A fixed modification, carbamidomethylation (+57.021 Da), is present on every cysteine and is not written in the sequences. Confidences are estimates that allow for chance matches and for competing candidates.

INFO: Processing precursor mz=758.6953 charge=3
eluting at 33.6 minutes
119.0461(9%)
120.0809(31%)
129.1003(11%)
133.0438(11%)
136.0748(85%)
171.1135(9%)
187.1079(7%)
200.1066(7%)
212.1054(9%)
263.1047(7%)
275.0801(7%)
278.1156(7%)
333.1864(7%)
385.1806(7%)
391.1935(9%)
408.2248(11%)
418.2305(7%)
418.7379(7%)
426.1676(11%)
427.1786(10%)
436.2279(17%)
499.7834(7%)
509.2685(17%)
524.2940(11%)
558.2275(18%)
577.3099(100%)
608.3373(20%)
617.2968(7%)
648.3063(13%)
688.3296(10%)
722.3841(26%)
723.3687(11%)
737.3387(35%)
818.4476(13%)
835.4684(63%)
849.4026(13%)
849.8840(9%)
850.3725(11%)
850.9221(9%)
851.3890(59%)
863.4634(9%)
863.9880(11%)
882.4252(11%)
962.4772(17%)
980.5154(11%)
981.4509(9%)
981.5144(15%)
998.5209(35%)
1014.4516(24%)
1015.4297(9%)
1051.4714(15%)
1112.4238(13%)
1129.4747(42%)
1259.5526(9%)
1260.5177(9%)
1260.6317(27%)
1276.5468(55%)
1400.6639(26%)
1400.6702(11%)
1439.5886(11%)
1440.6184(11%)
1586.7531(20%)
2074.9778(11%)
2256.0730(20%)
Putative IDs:
  TPPNVVNLYFDYNCPFSAR: 0.99
Theoretical neutral mass: 2273.0575 Da; Mass error: +2.9 ppm; Share of listed intensity explained: 65%; Bonds covered: 11 of 18; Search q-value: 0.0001; Order taken from the database: T1-V5, P15-F16, S17-R19
Annotation:
577.3099: y5
136.0748: Y immonium
835.4684: b8
851.3890: y7
1276.5468: y10
1129.4747: y9
737.3387: y6
998.5209: b9
120.0809: F immonium
1260.6317: b11
722.3841: b7
1014.4516: y8
608.3373: b6
509.2685: b5
981.5144: b9-NH3
818.4476: b8-NH3
426.1676: YFD internal
133.0438: C(cam) immonium
408.2248: PPNV internal
980.5154: b9-H2O
1439.5886: y11
981.4509: y16-NH3(2+)
171.1135: a2
212.1054: PN internal
263.1047: FD internal
275.0801: NC internal
278.1156: YN internal
333.1864: y3

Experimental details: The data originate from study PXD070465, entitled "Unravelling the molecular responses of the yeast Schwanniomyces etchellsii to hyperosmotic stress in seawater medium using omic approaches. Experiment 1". Conditions of this sample: organism: Schwanniomyces etchellsii; strain: CECT 11406; material: yeast cells. Peptides were produced with trypsin as the protease. Data acquired on TripleTOF 6600+.